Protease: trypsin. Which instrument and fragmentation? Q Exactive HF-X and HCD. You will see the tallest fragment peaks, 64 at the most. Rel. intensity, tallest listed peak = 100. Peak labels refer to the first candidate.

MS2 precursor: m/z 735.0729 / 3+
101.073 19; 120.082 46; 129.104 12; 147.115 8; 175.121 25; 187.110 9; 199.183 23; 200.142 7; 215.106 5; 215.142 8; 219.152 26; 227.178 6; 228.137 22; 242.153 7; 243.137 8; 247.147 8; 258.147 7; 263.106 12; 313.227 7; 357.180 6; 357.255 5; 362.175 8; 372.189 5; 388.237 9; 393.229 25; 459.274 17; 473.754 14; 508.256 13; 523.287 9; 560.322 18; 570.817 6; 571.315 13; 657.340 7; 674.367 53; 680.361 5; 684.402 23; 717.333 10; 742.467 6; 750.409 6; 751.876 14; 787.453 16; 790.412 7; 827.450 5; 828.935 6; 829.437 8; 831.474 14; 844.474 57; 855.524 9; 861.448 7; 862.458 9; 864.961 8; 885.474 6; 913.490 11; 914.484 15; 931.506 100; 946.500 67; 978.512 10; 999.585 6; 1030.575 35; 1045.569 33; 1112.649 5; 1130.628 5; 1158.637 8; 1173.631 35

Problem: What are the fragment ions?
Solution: 175.121 = y_1 +R; 388.237 = y_3 +NV; 459.274 = y_4 +A; 560.322 = y_5 +T; 674.367 = y_6 +N; 787.453 = y_7 +L; 844.474 = y_8 +G; 931.506 = y_9 +S; 1030.575 = y_10 +V; 1158.637 = y_11 +Q; 200.142 = b_2 +KA; 313.227 = b_3 +I; 571.315 = b_5 +EE; 684.402 = b_6 +I; 831.474 = b_7 +F; 946.500 = b_8 +D; 473.754 = b_8++; 1045.569 = b_9 +V; 523.287 = b_9++; 1173.631 = b_10 +Q; 657.340 = y_6-NH3; 827.450 = y_8-NH3; 913.490 = y_9-H2O; 914.484 = y_9-NH3; 570.817 = y_11-H2O++; 187.110 = int. VS; 215.106 = int. DV; 215.142 = int. IE-CO; 228.137 = int. VQ; 243.137 = int. IE; 258.147 = int. SGL; 263.106 = int. FD; 362.175 = int. FDV; 372.189 = int. QVSG; 101.073 = Q immonium; 120.082 = F immonium

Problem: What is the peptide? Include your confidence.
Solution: {"KAIEEIFDVQVSGLNTANVR": "almost certain, 99%"}

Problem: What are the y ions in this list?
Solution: y1, y3, y4, y5, y6, y7, y8, y9, y10 and y11.

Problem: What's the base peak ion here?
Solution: That peak, m/z 931.506, is y_9: the last 9 residues (SGLNTANVR), charge 1+.

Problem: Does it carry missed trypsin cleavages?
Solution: Missed after K1; count 1.